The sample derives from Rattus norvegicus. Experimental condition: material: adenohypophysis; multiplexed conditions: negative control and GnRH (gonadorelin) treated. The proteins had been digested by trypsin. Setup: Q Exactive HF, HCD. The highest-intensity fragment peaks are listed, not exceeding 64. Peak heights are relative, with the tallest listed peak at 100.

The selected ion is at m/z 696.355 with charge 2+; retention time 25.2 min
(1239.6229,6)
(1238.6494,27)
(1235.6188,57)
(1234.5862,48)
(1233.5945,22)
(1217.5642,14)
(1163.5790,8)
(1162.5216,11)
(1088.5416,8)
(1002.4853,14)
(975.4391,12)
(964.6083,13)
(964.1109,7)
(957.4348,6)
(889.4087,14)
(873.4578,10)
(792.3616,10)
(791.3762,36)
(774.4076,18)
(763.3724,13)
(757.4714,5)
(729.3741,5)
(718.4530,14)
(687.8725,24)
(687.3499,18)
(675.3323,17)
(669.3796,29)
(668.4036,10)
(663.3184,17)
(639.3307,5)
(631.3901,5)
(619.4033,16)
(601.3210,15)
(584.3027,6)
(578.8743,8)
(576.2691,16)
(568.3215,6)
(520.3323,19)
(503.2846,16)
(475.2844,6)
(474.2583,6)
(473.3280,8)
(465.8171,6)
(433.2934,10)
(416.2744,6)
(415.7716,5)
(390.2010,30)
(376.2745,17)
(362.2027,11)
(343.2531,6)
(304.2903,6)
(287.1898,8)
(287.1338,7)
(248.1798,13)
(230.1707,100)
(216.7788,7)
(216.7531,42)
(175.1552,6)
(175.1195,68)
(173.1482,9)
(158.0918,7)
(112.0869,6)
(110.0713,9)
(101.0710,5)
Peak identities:
mz,ion
175.1195,y1
601.3210,y5
889.4087,y7
1002.4853,y8
390.2010,b1
503.2846,b2
663.3184,b3
791.3762,b4
1088.5416,b7
1217.5642,b8
158.0918,y1-NH3
287.1338,y2-NH3
584.3027,y5-NH3
957.4348,b6-H2O
362.2027,a1
475.2844,a2
687.3499,p-H2O++
101.0710,immonium Q
112.0869,immonium R-NH3
230.1707,intact tag
Peptide call: [TMT6plex]-C[Carbamidomethyl]IC[Carbamidomethyl]QPSLER (confidence 99%)
Modifications: a TMT 6/10/11-plex tag on the N-terminus, carbamidomethylation on C1 and carbamidomethylation on C3
Elemental formula: C54[13C]4H99N16[15N]O18S2
Monoisotopic mass: 1390.6900 Da
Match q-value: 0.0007
Protein match: Dysferlin (Dysf, A0A0G2K7B6)
Position in protein: 1276-1284
Taxon: Rattus norvegicus